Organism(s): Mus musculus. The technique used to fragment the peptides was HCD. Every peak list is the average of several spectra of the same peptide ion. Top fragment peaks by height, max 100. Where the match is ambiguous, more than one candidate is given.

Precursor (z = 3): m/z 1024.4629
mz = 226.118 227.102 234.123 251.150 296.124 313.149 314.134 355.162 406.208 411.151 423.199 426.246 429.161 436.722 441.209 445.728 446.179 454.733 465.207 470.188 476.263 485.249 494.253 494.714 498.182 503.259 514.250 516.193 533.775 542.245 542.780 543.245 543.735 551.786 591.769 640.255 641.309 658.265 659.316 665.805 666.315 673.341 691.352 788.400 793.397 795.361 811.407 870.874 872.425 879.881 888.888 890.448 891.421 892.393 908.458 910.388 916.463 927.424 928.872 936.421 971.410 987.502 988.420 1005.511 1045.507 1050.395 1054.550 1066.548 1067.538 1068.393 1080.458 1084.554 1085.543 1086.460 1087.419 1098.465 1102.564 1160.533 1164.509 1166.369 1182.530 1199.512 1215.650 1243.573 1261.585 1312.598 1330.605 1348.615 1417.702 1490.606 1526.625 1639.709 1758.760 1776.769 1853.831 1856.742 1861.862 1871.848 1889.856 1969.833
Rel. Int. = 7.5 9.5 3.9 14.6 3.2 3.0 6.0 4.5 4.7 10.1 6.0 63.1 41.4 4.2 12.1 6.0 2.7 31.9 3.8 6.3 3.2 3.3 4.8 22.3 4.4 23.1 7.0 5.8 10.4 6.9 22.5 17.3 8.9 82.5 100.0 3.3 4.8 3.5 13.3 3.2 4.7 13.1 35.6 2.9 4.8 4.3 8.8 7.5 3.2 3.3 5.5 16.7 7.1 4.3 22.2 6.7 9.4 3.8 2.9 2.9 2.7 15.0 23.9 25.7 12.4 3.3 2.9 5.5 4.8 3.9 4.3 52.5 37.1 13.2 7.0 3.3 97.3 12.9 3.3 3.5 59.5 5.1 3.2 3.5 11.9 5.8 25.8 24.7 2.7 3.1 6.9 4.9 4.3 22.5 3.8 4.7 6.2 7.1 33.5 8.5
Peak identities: 226.118 is PQ internal | 227.102 is PE internal | 251.150 is b2 | 296.124 is SPE-H2O internal | 313.149 is PQS internal | 314.134 is SPE internal | 355.162 is PQE internal | 406.208 is PPPN internal | 426.246 is y4 | 429.161 is PESD internal | 441.209 is PQSQ internal | 445.728 is y9-H3PO4²⁺ | 470.188 is PQED internal | 476.263 is b4 | 494.253 is y10-H3PO4²⁺ | 494.714 is y9²⁺ | 503.259 is PPPPN internal | 514.250 is b9-H2O²⁺ | 542.245 is PESDI internal | 542.780 is y11-H3PO4²⁺ | 543.245 is y10²⁺ | 591.769 is y11²⁺ | 658.265 is PQEDTS internal | 665.805 is b12-H2O²⁺ | 666.315 is PQSQPQ internal | 673.341 is b6-H2O | 691.352 is b6 | 788.400 is b7 | 793.397 is y8-H3PO4 | 879.881 is b16-H2O²⁺ | 888.888 is b16²⁺ | 890.448 is y9-H3PO4 | 916.463 is b8 | 936.421 is b17-H2O²⁺ | 987.502 is y10-H3PO4 | 988.420 is y9 | 1045.507 is b9 | 1084.554 is y11-H3PO4 | 1085.543 is y11-H3PO4 isotope | 1160.533 is b10 | 1182.530 is y11 | 1243.573 is b11-H2O | 1261.585 is b11 | 1330.605 is b12-H2O | 1348.615 is b12 | 1758.760 is b16-H2O | 1776.769 is b16 | 1861.862 is a17 | 1871.848 is b17-H2O | 1889.856 is b17
First choice: IHPQSQPQEDTSPESDIPPPPNSS(+79.97)PPGR - 75%; else IHPQSQPQEDTSPESDIPPPPNS(+79.97)SPPGR - 15%; else IHPQSQPQEDTS(+79.97)PESDIPPPPNSSPPGR - 5%
Source protein: Neutrophil cytosol factor 2 (Ncf2, O70145)
Location: 301-328
Protein's organism: Mus musculus